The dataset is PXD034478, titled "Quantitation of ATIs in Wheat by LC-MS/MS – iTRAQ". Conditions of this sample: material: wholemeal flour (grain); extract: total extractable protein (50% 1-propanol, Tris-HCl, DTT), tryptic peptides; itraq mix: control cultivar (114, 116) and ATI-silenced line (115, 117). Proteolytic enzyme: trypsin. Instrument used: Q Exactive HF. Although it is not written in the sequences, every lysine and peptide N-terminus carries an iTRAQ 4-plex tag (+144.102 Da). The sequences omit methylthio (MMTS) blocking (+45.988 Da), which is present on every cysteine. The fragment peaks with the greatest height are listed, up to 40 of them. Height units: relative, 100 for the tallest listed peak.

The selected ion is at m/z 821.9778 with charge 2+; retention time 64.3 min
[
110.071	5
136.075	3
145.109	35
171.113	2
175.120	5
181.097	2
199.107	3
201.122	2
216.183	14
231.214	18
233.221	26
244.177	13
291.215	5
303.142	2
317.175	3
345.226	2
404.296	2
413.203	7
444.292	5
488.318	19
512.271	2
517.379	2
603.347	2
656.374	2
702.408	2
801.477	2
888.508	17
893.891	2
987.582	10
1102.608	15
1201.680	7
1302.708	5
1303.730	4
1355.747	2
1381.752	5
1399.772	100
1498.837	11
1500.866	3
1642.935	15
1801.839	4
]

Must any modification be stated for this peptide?
Nope.

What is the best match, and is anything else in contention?
* VPTVDVSVVDLTVR (prob. 99%)

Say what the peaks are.
ion	m/z
y13	1399.77
cleaved tag	145.11
y4	488.32
y8	888.51
y10	1102.61
a1	216.18
b1	244.18
y9	987.58
int(PTVD)	413.20
y11	1201.68
y13-H2O	1381.75
y12	1302.71
y1	175.12
int(PT)	199.11
b5	656.37
int(PT-CO)	171.11
y6	702.41
int(PT-H2O)	181.10
int(TV)	201.12
y7	801.48
y5	603.35
int(PTVDV)	512.27